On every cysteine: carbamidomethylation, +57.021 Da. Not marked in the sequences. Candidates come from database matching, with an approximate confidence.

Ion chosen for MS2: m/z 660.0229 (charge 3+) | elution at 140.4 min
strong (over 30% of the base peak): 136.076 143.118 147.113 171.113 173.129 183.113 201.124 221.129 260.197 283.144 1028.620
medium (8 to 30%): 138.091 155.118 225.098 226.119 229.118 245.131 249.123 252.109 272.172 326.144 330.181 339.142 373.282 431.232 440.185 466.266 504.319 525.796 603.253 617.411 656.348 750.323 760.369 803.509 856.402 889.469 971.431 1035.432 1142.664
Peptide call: VTFYTSHNPQSVLMILK
Confidence: firm, 99%
Calculated mass: 1977.0394 Da | Error: +3.8 ppm | Matched intensity: 69% | Backbone bonds with an ion: 9 of 16 | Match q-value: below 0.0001 | Protein match: ZZ-type domain-containing protein (sqst-1, Q22436) | Location: 15-31 | Organism: Caenorhabditis elegans
Assignments: {"173.129": "a2", "136.076": "imm. Y", "201.124": "b2", "1028.620": "y9", "221.129": "int TF-CO", "147.113": "y1", "260.197": "y2", "183.113": "b2-H2O", "252.109": "int HN", "617.411": "y5", "803.509": "y7", "225.098": "int SH", "249.123": "int TF", "330.181": "b3-H2O", "504.319": "y4", "1142.664": "y10", "373.282": "y3", "226.119": "int PQ", "339.142": "int SHN", "656.348": "int PQSVLM", "326.144": "int TSH", "245.131": "int LM", "889.469": "y15^2", "431.232": "int SVLM"}

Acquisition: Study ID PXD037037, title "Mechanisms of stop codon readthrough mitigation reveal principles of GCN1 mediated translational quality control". The study covers Caenorhabditis elegans and Homo sapiens. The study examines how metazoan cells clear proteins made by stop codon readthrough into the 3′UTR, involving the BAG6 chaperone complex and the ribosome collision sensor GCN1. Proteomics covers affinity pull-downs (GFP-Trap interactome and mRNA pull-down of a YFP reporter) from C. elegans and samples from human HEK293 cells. The sample was digested using trypsin. The peptide ions were fragmented by HCD; the mass spectrometer was Q Exactive HF.